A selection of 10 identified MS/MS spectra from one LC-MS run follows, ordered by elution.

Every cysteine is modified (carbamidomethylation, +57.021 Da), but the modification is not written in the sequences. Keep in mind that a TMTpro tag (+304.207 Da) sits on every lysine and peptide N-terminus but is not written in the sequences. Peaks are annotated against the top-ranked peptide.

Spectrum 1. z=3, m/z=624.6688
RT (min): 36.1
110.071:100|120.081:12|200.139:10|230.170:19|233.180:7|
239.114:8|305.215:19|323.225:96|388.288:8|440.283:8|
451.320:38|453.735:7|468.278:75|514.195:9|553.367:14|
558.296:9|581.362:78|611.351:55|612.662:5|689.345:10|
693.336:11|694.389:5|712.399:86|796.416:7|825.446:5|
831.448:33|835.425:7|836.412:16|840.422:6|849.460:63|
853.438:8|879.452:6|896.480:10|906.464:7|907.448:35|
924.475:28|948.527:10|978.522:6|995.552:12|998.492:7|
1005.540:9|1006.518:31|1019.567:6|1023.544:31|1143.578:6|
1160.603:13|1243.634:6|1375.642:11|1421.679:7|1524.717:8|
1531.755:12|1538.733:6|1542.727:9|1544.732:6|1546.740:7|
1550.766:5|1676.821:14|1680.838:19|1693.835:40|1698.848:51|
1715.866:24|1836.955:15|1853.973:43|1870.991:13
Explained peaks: 451.320: y1+ +K | 611.351: y2+ +C | 712.399: y3+ +T | 849.460: y4+ +H | 948.527: y5+ +V | 1019.567: y6+ +A | 853.438: b5+ | 924.475: b6+ +A | 1023.544: b7+ +V | 1160.603: b8+ +H | 1421.679: b10+ +TC | 694.389: y3-H2O+ | 831.448: y4-H2O+ | 689.345: b4-NH3+ | 835.425: b5-H2O+ | 836.412: b5-NH3+ | 906.464: b6-H2O+ | 907.448: b6-NH3+ | 1005.540: b7-H2O+ | 1006.518: b7-NH3+ | 1143.578: b8-NH3+ | 1243.634: b9-H2O+ | 825.446: a5+ | 896.480: a6+ | 995.552: a7+ | 239.114: internal HT | 110.071: immonium H | 120.081: immonium F | 305.215: whole tag
Candidates, best first:
  QGESFAVHTCK (99%)
Molecular formula: C69[13C]14H132N18[15N]4O24S
Precursor neutral mass: 1870.985 Da

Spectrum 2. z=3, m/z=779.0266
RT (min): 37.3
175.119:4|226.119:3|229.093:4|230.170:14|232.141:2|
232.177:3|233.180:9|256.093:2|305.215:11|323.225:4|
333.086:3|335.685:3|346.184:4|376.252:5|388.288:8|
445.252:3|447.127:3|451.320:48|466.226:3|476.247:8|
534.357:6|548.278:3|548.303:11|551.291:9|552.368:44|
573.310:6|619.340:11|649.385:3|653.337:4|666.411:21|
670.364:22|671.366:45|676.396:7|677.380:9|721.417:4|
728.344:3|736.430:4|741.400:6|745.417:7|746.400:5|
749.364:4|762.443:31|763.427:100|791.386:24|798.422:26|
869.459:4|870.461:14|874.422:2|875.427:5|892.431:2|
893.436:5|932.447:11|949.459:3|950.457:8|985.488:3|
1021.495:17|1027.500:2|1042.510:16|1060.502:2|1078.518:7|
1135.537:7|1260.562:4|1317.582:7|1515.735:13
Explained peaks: 175.119: y1+ +R | 232.141: y2+ +G | 346.184: y3+ +N | 445.252: y4+ +V | 573.310: y6+ +GA | 670.364: y7+ +P | 335.685: y7++ | 741.400: y8+ +A | 798.422: y9+ +G | 869.459: y10+ +A | 376.252: b1+ +A | 548.303: b3+ +GD | 619.340: b4+ +A | 791.386: b6+ +GD | 892.431: b7+ +T | 949.459: b8+ +G | 653.337: y7-NH3+ | 874.422: b7-H2O+ | 226.119: internal GAP | 333.086: internal CGD | 305.215: whole tag
Candidates, best first:
  AGDAGDTGAGGCGDAGAPGAVNGR (99%)
Molecular formula: C85[13C]7H148N30[15N]2O37S
Precursor neutral mass: 2334.058 Da

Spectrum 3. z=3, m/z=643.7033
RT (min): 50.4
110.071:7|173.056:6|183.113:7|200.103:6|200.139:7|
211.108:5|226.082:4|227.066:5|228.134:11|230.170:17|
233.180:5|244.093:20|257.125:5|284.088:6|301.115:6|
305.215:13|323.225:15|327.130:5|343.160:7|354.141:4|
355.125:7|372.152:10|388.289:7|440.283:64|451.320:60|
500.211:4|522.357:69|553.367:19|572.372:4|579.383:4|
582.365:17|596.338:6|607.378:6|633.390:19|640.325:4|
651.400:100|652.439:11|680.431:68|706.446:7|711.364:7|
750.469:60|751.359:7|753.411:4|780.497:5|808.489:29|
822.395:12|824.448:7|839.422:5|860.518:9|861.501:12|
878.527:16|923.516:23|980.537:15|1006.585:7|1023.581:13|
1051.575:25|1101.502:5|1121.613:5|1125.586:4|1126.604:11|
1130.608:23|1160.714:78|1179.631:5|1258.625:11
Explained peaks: 451.320: y1+ +K | 522.357: y2+ +A | 651.400: y3+ +E | 750.469: y4+ +V | 878.527: y5+ +Q | 1006.585: y7+ +GA | 1121.613: y8+ +D | 680.431: b3+ +YLV | 808.489: b4+ +Q | 923.516: b5+ +D | 980.537: b6+ +G | 1051.575: b7+ +A | 1179.631: b8+ +Q | 633.390: y3-H2O+ | 860.518: y5-H2O+ | 861.501: y5-NH3+ | 440.283: a1+ | 553.367: a2+ | 652.439: a3+ | 780.497: a4+ | 1023.581: a7+ | 173.056: internal DG | 200.103: internal AQ | 200.139: internal VQ-CO | 228.134: internal VQ | 244.093: internal QD | 257.125: internal GAQ | 301.115: internal QDG | 343.160: internal VQD | 372.152: internal QDGA | 305.215: whole tag
Candidates, best first:
  YLVQDGAQVEAK (99%)
Molecular formula: C74[13C]14H143N17[15N]4O26
Precursor neutral mass: 1928.088 Da

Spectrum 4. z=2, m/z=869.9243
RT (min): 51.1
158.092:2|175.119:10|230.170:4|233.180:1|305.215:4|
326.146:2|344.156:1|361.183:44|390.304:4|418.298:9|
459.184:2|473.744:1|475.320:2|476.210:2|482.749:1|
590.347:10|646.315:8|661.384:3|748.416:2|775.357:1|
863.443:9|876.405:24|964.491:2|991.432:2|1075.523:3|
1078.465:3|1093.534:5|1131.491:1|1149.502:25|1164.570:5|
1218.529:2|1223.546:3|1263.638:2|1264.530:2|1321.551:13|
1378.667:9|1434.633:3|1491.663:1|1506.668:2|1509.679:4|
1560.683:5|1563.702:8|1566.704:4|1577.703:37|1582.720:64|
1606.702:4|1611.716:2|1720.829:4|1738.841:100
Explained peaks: 175.119: y1+ +R | 361.183: y3+ +GE | 476.210: y4+ +D | 646.315: y6+ +AV | 775.357: y7+ +E | 876.405: y8+ +T | 991.432: y9+ +D | 1078.465: y10+ +S | 1149.502: y11+ +A | 1264.530: y12+ +D | 1321.551: y13+ +G | 418.298: b1+ +L | 475.320: b2+ +G | 590.347: b3+ +D | 661.384: b4+ +A | 748.416: b5+ +S | 863.443: b6+ +D | 964.491: b7+ +T | 1093.534: b8+ +E | 1164.570: b9+ +A | 1263.638: b10+ +V | 1378.667: b11+ +D | 158.092: y1-NH3+ | 344.156: y3-NH3+ | 459.184: y4-NH3+ | 1131.491: y11-H2O+ | 1075.523: b8-H2O+ | 390.304: a1+ | 1738.841: p+ | 305.215: whole tag
Candidates, best first:
  LGDASDTEAVDGER (99%)
Molecular formula: C64[13C]7H116N18[15N]2O30
Precursor neutral mass: 1737.834 Da

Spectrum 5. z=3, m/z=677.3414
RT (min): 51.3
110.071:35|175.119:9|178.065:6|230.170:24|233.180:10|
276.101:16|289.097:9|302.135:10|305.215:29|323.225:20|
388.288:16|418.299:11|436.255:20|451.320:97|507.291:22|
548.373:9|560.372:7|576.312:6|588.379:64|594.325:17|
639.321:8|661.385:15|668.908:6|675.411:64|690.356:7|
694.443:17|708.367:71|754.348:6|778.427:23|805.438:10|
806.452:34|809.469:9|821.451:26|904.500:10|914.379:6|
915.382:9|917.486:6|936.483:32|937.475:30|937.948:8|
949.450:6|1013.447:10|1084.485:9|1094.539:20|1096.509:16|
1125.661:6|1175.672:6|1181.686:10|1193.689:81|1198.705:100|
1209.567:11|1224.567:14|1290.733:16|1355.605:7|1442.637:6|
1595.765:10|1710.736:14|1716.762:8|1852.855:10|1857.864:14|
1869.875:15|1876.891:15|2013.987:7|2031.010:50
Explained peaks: 451.320: y1+ +K | 588.379: y2+ +H | 675.411: y3+ +S | 806.452: y4+ +M | 1094.539: y6+ +CQ | 1209.567: y7+ +D | 436.255: b1+ +M | 507.291: b2+ +A | 594.325: b3+ +S | 708.367: b4+ +N | 821.451: b5+ +L | 936.483: b6+ +D | 1096.509: b7+ +C | 1224.567: b8+ +Q | 1355.605: b9+ +M | 1442.637: b10+ +S | 917.486: y5-NH3+ | 576.312: b3-H2O+ | 690.356: b4-H2O+ | 289.097: internal CQ | 110.071: immonium H | 305.215: whole tag
Candidates, best first:
  MASNLDCQMSHK (99%)
Molecular formula: C71[13C]14H142N20[15N]4O26S3
Precursor neutral mass: 2029.002 Da

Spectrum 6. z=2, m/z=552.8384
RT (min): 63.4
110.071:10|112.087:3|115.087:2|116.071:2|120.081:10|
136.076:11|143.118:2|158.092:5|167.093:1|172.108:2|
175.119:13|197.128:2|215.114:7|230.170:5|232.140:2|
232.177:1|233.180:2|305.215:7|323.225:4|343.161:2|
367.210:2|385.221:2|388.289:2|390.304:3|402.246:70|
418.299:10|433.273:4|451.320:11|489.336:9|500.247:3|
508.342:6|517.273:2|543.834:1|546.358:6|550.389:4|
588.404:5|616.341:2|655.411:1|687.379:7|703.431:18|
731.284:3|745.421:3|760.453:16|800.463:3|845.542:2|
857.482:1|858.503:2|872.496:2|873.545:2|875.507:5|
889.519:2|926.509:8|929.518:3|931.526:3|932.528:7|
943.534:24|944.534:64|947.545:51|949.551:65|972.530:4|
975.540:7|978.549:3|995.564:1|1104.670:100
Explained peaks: 175.119: y1+ +R | 232.140: y2+ +G | 402.246: y4+ +GI | 517.273: y5+ +D | 616.341: y6+ +V | 687.379: y7+ +A | 418.299: b1+ +L | 489.336: b2+ +A | 588.404: b3+ +V | 703.431: b4+ +D | 760.453: b5+ +G | 158.092: y1-NH3+ | 215.114: y2-NH3+ | 385.221: y4-NH3+ | 500.247: y5-NH3+ | 390.304: a1+ | 543.834: p-H2O++ | 1104.670: p+ | 343.161: internal AVDG | 112.087: immonium R-NH3 | 305.215: whole tag
Candidates, best first:
  LAVDGIGR (99%)
Molecular formula: C42[13C]7H86N12[15N]2O14
Precursor neutral mass: 1103.662 Da

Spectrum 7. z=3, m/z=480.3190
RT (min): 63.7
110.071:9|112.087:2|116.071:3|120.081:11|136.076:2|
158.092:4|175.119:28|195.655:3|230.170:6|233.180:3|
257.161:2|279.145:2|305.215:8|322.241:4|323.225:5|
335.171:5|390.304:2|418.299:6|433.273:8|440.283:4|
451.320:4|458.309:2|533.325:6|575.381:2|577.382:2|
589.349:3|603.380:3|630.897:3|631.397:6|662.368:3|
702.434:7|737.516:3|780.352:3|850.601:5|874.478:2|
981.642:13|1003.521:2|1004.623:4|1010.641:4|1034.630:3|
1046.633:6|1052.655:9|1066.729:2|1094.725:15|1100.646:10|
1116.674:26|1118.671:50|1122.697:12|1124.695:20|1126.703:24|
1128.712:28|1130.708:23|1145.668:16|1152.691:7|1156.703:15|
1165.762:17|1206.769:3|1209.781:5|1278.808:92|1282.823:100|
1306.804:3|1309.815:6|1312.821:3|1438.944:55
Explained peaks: 175.119: y1+ +R | 458.309: y4+ +LAV | 589.349: y5+ +M | 702.434: y6+ +L | 737.516: b1+ +K | 850.601: b2+ +L | 981.642: b3+ +M | 1094.725: b4+ +L | 1165.762: b5+ +A | 158.092: y1-NH3+ | 257.161: y2-NH3+ | 1066.729: a4+ | 1438.944: p+ | 112.087: immonium R-NH3 | 305.215: whole tag
Candidates, best first:
  KLMLAVR (85%)
  KIMLAVR (5%)
Molecular formula: C53[13C]14H121N13[15N]4O14S
Precursor neutral mass: 1437.935 Da

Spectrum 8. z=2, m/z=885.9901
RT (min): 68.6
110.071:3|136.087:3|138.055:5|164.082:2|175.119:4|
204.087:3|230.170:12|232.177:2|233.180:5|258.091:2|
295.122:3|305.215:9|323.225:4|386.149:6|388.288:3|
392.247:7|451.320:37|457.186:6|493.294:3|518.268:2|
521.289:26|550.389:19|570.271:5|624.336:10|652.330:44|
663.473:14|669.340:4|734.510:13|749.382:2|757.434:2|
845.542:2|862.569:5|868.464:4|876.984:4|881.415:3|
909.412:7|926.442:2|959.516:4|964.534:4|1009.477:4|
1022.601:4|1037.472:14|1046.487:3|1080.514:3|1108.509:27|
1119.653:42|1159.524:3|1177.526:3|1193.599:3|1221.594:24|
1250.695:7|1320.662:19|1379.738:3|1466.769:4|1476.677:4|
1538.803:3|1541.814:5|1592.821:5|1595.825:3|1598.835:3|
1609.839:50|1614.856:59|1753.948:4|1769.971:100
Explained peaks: 451.320: y1+ +K | 550.389: y2+ +V | 663.473: y3+ +L | 734.510: y4+ +A | 862.569: y5+ +Q | 1022.601: y6+ +C | 1119.653: y7+ +P | 1250.695: y8+ +M | 1379.738: y9+ +E | 392.247: b1+ +S | 521.289: b2+ +E | 652.330: b3+ +M | 749.382: b4+ +P | 909.412: b5+ +C | 1037.472: b6+ +Q | 1108.509: b7+ +A | 1221.594: b8+ +L | 1320.662: b9+ +V | 845.542: y5-NH3+ | 493.294: a2+ | 624.336: a3+ | 881.415: a5+ | 1009.477: a6+ | 1080.514: a7+ | 1193.599: a8+ | 876.984: p-H2O++ | 258.091: internal PC | 386.149: internal PCQ | 457.186: internal PCQA | 570.271: internal PCQAL | 669.340: internal PCQALV | 305.215: whole tag
Candidates, best first:
  SEMPCQALVK (99%)
Molecular formula: C64[13C]14H133N15[15N]4O22S2
Precursor neutral mass: 1769.966 Da

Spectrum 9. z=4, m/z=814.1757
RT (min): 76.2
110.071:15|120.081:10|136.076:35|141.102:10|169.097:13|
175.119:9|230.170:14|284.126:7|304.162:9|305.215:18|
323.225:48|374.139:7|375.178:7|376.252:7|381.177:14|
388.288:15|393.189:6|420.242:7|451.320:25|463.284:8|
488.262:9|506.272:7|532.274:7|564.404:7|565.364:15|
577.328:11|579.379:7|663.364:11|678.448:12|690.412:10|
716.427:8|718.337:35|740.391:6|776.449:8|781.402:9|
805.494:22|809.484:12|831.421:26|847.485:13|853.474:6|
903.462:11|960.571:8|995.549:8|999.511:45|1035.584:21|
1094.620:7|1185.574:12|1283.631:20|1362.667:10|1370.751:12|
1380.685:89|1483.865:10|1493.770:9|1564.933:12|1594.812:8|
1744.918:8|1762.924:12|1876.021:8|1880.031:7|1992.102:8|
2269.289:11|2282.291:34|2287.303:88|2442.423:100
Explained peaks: 175.119: y1+ +R | 304.162: y2+ +E | 532.274: y4+ +VE | 718.337: y6+ +GE | 831.421: y7+ +L | 999.511: y9+ +PA | 1185.574: y11+ +GE | 690.412: b4+ | 853.474: b5+ +Y | 995.549: b7+ +AA | 1094.620: b8+ +V | 284.126: internal PGE | 381.177: internal PPGE | 393.189: internal PGHT | 506.272: internal PGHTL | 110.071: immonium H | 120.081: immonium F | 136.076: immonium Y | 305.215: whole tag
Candidates, best first:
  LSGQYAAVFGAPGHTLPPGEPALGEVEER (90%)
Molecular formula: C140[13C]7H226N36[15N]2O45
Precursor neutral mass: 3252.674 Da

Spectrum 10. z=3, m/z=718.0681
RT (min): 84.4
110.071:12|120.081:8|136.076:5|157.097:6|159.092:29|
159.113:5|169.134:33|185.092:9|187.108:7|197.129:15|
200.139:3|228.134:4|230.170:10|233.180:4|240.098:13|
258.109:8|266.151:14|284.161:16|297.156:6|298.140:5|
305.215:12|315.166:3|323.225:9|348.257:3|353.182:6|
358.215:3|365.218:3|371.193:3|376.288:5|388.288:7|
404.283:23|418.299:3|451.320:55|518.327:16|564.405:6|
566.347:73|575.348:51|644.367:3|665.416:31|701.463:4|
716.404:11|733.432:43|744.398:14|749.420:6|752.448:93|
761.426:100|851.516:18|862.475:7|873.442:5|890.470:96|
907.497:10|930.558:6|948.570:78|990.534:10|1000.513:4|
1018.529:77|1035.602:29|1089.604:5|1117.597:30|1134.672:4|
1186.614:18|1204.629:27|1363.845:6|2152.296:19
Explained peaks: 451.320: y1+ +K | 566.347: y2+ +D | 665.416: y3+ +V | 752.448: y4+ +S | 851.516: y5+ +V | 948.570: y6+ +P | 1035.602: y7+ +S | 1134.672: y8+ +V | 404.283: b1+ +V | 518.327: b2+ +N | 575.348: b3+ +G | 761.426: b4+ +W | 890.470: b5+ +E | 1018.529: b6+ +Q | 1117.597: b7+ +V | 1204.629: b8+ +S | 930.558: y6-H2O+ | 744.398: b4-NH3+ | 873.442: b5-NH3+ | 1000.513: b6-H2O+ | 1186.614: b8-H2O+ | 376.288: a1+ | 733.432: a4+ | 862.475: a5+ | 990.534: a6+ | 1089.604: a7+ | 157.097: internal SP-CO | 159.113: internal VS-CO | 169.134: internal PV-CO | 185.092: internal SP | 187.108: internal VS | 197.129: internal PV | 200.139: internal QV-CO | 228.134: internal QV | 240.098: internal EQ-H2O | 258.109: internal EQ | 266.151: internal VSP-H2O | 284.161: internal VSP | 297.156: internal QVS-H2O | 315.166: internal QVS | 371.193: internal SPVS | 159.092: immonium W | 305.215: whole tag
Candidates, best first:
  VNGWEQVSPVSVDK (99%)
Molecular formula: C84[13C]14H156N20[15N]4O29
Precursor neutral mass: 2151.182 Da

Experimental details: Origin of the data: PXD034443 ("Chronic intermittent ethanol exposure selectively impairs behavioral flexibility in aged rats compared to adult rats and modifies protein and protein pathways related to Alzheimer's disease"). The sample originates from Rattus norvegicus. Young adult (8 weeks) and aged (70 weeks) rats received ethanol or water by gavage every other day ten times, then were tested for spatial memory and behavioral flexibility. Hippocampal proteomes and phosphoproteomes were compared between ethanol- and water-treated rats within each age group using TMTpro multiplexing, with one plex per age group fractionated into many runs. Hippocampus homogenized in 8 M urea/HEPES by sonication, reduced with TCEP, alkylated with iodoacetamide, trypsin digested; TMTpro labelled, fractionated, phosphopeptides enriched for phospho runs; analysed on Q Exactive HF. Experimental condition: material: hippocampus; time: young adult (8 weeks old at start); tmt mix: ethanol gavage and water gavage rats; fraction: 4. Protease used: trypsin. MS/MS acquired on Q Exactive HF.